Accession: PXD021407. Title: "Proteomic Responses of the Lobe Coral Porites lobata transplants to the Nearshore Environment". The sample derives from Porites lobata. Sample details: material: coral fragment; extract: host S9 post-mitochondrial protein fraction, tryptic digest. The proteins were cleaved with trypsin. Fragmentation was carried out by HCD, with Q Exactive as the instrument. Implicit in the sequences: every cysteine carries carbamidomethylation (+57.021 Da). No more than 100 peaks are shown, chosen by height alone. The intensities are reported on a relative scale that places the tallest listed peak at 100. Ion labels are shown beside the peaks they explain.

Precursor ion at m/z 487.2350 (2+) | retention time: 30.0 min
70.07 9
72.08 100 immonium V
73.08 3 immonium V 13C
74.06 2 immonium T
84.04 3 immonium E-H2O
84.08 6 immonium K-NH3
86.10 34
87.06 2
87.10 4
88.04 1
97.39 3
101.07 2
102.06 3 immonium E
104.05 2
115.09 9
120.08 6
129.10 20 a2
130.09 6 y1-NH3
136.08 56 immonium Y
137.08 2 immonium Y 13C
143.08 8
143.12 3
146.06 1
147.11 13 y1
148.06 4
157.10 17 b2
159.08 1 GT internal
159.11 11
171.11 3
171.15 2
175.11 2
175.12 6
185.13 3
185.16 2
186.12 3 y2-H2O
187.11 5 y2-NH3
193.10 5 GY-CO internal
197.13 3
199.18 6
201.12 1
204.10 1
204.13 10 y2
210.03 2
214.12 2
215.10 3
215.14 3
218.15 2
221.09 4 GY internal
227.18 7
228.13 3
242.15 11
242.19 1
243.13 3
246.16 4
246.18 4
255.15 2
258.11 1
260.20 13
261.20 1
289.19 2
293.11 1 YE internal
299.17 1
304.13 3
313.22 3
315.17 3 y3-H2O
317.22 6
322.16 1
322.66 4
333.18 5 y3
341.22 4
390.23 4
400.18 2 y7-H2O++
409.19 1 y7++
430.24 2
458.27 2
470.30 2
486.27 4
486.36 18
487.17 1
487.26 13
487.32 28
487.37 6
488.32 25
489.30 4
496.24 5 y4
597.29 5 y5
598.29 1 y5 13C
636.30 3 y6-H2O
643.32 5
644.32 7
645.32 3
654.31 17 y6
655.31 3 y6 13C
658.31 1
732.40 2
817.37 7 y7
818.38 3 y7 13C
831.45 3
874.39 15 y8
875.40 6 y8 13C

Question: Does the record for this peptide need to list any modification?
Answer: No modification to report.

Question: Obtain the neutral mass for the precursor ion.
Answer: Evaluating 2 × (m/z − 1.00728) gives 972.455 Da.

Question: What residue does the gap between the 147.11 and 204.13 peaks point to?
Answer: The gap is 57.02, which matches glycine (G), residue mass 57.02.

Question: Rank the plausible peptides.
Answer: VGYGTYEGK
Estimated confidence: firm

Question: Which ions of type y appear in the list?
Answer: y1, y2, y3, y4, y5, y6, y7 and y8.